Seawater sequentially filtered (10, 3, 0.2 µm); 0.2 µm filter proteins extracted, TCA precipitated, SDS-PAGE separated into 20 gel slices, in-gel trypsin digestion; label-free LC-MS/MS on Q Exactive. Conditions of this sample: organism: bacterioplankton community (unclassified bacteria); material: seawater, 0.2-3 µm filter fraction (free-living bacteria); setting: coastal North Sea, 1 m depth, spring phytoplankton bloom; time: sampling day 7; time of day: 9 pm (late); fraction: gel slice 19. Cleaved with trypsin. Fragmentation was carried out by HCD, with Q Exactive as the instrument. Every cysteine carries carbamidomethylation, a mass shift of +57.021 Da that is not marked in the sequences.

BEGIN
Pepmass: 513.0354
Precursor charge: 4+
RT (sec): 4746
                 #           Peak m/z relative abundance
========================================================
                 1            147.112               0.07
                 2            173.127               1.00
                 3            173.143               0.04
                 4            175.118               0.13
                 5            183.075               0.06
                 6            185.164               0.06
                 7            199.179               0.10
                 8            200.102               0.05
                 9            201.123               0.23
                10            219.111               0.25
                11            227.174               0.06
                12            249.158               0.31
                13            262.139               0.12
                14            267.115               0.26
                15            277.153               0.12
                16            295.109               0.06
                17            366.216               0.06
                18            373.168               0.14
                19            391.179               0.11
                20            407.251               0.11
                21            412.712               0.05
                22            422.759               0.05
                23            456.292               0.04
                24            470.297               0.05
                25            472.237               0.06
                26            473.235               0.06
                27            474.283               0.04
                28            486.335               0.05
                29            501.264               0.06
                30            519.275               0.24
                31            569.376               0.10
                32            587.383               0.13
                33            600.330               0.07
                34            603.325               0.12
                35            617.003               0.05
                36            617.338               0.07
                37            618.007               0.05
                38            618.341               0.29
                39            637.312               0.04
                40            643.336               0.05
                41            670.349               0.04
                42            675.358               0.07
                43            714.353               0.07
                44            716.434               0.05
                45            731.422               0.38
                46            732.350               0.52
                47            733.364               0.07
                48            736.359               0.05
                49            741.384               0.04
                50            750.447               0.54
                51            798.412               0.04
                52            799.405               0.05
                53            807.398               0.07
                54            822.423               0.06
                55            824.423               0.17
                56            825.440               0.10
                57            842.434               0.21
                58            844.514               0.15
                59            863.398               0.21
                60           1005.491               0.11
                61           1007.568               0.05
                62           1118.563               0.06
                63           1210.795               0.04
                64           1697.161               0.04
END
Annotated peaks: 147.112 [y1+]; 173.127 [a2+]; 201.123 [b2+]; 262.139 [y2+]; 366.216 [y6++]; 373.168 [y3-H2O+]; 391.179 [y3+]; 422.759 [y7++]; 470.297 [int. IVKE]; 472.237 [int. VKED]; 501.264 [y4-H2O+]; 519.275 [y4+]; 600.330 [y5-H2O+]; 617.003 [y17+++]; 617.338 [y17+++ iso1]; 618.341 [y5+]; 731.422 [y6+]; 844.514 [y7+]; 1007.568 [y8+]
ID: SLAQGLKGDATYLIVKEDK 99%
Mods: none; Formula: C91H153N23O30; Calculated mass: 2048.1154 Da; Mass error: -1.4 ppm; Matched intensity: 40%; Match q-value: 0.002; Precursor neutral mass: 2048.112 Da; Order not fixed by the main ion series: S1-L2, A3-T11